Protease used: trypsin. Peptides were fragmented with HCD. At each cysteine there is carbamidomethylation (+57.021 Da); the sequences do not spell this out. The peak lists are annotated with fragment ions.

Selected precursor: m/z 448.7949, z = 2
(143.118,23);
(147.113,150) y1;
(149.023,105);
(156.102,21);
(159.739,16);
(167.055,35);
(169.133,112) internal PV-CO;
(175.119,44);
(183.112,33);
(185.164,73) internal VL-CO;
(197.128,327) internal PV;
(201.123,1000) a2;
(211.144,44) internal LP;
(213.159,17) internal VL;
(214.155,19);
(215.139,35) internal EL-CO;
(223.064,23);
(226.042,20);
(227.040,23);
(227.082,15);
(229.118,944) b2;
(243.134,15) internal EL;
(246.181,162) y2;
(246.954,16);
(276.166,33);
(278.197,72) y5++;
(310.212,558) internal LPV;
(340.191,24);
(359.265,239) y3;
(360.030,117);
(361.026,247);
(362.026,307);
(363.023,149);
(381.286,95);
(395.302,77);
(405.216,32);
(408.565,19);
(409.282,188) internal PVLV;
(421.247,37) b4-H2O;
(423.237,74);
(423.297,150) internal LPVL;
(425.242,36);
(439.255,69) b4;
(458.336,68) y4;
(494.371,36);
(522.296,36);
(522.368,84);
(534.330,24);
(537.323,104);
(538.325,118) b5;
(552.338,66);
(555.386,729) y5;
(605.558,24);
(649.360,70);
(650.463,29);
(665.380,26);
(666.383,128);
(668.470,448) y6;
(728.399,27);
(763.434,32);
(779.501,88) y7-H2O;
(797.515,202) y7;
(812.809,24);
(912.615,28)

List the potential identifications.
VELPVLVK - 0.99

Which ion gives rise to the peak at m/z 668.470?
mz=668.470; ion=y6; description=the last 6 residues (LPVLVK), charge 1+

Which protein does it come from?
histidine kinase (B9G79_02620, A0A1Z3N4Z2, Bdellovibrio bacteriovorus), residues 263 to 270.